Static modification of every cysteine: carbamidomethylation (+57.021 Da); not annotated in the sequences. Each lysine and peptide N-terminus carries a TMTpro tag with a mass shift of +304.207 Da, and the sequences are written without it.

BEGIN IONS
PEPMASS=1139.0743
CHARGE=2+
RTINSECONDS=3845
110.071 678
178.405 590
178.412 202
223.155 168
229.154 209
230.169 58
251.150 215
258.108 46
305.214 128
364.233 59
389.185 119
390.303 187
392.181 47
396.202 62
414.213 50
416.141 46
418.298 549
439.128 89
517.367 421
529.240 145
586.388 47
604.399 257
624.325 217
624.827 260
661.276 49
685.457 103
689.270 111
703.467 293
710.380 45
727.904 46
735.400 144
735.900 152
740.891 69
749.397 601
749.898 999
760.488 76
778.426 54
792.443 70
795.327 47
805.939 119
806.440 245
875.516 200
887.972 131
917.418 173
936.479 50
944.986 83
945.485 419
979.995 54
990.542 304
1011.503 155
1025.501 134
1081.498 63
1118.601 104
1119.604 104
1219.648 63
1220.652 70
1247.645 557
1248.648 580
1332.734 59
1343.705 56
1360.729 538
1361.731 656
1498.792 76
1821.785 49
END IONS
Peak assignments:
229.154: y2 +PI
389.185: y3 +C
917.418: y7
418.298: b1 +I
517.367: b2 +V
604.399: b3 +S
703.467: b4 +V
760.488: b5 +G
875.516: b6 +D
990.542: b7 +D
1118.601: b8 +Q
1247.645: b9 +E
1360.729: b10 +I
749.397: b11(2+) +H
805.939: b12(2+) +I
944.986: b14(2+) +YD
586.388: b3-H2O
685.457: b4-H2O
1343.705: b10-NH3
936.479: b14-NH3(2+)
390.303: a1
1219.648: a9
1332.734: a10
223.155: internal IH-CO
251.150: internal IH
258.108: internal QE
364.233: internal IHI
392.181: internal IYD
414.213: internal HIY
416.141: internal GDDQ
439.128: internal YDC
529.240: internal HIYD
110.071: imm. H
305.214: tag ion
749.898: b11(2+)+i
1119.604: b8+i
1220.652: a9+i
1248.648: b9+i
1361.731: b10+i
Putative peptide: IVSVGDDQEIHIYDCPI
ID confidence: firm
Modifications: only the fixed ones
Chemical formula: C94[13C]7H158N22[15N]2O33S
Calculated mass: 2276.1319 Da
Precursor error: +0.9 ppm
Share of listed intensity explained: 73%
Cleavages seen: 14 of 16
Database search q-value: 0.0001
From protein: Superkiller complex protein 8 (SKIC8, Q9GZS3)
Residues: 289-305
Protein's organism: Homo sapiens
Measured neutral mass: 2276.134 Da

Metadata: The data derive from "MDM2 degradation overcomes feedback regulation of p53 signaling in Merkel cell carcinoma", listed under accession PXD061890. Taxon: Homo sapiens. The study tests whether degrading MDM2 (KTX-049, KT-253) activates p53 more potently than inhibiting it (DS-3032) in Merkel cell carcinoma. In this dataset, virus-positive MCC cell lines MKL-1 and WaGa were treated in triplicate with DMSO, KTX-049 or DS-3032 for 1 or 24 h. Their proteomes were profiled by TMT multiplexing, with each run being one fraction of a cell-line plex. Cells lysed in 8 M urea/EPPS, reduced (TCEP), alkylated (iodoacetamide), methanol-chloroform precipitated, trypsin digested, TMT labelled and fractionated; analysed on Orbitrap Fusion Lumos. Protein cleavage by trypsin. Data were collected with HCD fragmentation on Orbitrap Fusion Lumos.